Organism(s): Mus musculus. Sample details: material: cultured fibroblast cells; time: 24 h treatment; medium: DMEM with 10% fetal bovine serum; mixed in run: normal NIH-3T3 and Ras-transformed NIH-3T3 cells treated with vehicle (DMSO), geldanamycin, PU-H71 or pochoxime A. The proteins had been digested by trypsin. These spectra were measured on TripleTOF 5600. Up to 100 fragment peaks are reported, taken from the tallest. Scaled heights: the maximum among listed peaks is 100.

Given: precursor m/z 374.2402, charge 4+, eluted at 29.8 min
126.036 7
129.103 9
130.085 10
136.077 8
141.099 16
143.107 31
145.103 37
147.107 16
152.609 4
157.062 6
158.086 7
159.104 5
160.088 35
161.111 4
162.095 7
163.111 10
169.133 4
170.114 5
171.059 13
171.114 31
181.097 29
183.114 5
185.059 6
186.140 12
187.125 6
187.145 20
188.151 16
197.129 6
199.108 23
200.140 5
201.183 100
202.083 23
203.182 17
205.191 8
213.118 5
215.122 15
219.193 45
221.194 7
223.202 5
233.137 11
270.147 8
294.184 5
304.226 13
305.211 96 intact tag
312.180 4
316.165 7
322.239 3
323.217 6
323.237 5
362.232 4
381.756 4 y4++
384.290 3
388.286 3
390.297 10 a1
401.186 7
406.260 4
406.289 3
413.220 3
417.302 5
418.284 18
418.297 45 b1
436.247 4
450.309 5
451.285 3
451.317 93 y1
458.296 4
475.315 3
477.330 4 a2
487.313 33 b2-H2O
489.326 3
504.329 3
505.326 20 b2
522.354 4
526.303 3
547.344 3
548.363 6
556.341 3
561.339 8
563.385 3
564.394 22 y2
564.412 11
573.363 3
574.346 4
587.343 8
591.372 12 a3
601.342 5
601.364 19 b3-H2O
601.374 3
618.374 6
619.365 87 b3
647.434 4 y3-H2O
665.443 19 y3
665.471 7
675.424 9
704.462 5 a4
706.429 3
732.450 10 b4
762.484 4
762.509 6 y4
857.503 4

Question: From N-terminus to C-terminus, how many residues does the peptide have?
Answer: The peptide has 8 residues.

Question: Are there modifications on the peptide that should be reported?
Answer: Yes: an iTRAQ 8-plex tag on the N-terminus and an iTRAQ 8-plex tag on K8.

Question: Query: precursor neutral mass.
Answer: Mass (neutral) 1492.932 Da, computed as (m/z − 1.00728) × 4.

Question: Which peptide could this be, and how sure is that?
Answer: (itraq8)-ISNIPTIK(itraq8)
Chance of being right: 99%

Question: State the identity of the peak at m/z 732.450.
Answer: Ion b4 is the peak at m/z 732.450: the first 4 residues (ISNI), charge 1+.

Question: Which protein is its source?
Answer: Glutathione S-transferase A4 (Gsta4, P24472), residues 188 to 195.

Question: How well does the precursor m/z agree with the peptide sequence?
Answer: The calculated m/z comes out at 374.2432, for an error of -8.1 ppm.